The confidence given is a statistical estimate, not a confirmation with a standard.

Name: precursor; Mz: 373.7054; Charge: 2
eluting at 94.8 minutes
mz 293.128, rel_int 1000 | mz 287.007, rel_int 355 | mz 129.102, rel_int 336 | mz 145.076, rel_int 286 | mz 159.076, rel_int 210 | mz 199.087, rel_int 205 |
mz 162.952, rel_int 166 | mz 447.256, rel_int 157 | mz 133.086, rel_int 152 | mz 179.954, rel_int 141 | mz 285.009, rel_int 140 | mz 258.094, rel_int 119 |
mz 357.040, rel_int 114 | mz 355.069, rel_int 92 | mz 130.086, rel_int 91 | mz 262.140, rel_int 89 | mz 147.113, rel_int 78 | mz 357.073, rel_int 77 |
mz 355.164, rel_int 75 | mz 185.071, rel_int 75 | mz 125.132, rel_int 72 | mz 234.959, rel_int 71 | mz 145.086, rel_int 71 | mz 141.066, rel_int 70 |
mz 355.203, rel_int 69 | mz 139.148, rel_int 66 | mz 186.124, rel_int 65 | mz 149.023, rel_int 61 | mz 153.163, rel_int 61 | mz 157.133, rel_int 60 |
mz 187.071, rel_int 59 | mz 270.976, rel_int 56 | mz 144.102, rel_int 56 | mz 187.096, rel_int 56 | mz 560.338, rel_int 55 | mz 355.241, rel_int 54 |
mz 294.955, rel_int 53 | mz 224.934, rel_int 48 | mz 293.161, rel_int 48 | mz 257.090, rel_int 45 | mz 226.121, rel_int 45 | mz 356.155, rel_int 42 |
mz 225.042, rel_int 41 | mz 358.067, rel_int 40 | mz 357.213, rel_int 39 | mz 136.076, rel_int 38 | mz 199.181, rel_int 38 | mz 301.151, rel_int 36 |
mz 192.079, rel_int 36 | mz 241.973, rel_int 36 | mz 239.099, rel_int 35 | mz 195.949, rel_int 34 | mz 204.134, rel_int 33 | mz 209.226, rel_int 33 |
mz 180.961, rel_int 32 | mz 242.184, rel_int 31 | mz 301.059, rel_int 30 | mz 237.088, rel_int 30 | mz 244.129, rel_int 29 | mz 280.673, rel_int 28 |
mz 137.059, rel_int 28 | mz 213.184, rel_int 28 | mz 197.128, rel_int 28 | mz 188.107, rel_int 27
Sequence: DAIGKDK
Certainty: 50%
Also possible: something unlisted - 50%
Measured neutral mass: 745.396 Da
Ions assigned: 129.102 -> y1-H2O; 130.086 -> y1-NH3; 147.113 -> y1; 159.076 -> a2; 187.071 -> b2; 244.129 -> y2-H2O; 262.140 -> y2; 280.673 -> y5(2+); 447.256 -> y4; 560.338 -> y5

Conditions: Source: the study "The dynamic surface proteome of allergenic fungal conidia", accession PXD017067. Live conidia washed in ammonium bicarbonate, shaved with trypsin for 5 min, filtered and dried; secreted proteins purified by C4 SPE and digested. Nano-RSLC C18 reversed-phase, Q Exactive Plus/HF, positive mode, Top10 DDA with HCD. Conditions of this sample: strain: CEA10; material: resting conidia. Digestion was done with trypsin.